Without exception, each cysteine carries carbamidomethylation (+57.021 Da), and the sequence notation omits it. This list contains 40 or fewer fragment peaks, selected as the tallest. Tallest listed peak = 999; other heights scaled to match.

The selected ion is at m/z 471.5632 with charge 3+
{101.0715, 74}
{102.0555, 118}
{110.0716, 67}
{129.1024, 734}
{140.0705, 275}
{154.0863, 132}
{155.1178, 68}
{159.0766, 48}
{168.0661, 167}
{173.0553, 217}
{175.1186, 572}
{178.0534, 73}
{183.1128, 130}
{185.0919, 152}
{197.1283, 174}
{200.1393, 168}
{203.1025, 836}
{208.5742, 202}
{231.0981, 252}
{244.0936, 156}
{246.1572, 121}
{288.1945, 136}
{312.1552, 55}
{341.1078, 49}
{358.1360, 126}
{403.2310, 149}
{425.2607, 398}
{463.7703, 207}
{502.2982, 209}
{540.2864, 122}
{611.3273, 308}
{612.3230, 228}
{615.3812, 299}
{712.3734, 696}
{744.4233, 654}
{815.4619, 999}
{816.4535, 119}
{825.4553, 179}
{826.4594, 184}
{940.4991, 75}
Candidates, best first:
#1 TEDGANITADHIR	99%
Modifications: none
Formula: C57H93N19O23
Bond coverage: 7 of 12
Protein: Aconitate hydratase A (RAM_25225, A0A9R0NZK6)
Measured neutral mass: 1411.668 Da
Peaks accounted for: imm(E) at 102.0555 | imm(H) at 110.0716 | y1 at 175.1186 | a2 at 203.1025 | b2 at 231.0981 | int(DGA) at 244.0936 | int(DGAN) at 358.1360 | y3 at 425.2607 | y4 at 540.2864 | y5 at 611.3273 | y6 at 712.3734 | y7 at 825.4553 | y7 13C at 826.4594
Looks chimeric with: KAELVLDR, charge 2, m/z 472.28; its peaks: b2 at 200.1393 | y3 at 403.2310 | y4 at 502.2982 | y5 at 615.3812 | y6 at 744.4233 | y7 at 815.4619

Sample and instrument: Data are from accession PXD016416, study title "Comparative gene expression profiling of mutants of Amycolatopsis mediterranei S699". The specimen is from Amycolatopsis mediterranei S699. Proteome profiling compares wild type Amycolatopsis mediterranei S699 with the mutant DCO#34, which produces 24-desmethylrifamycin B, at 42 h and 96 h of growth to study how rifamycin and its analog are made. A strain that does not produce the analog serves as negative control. Recorded for this sample: material: cells. Proteins were cut into peptides with trypsin. Instrument used: Q Exactive.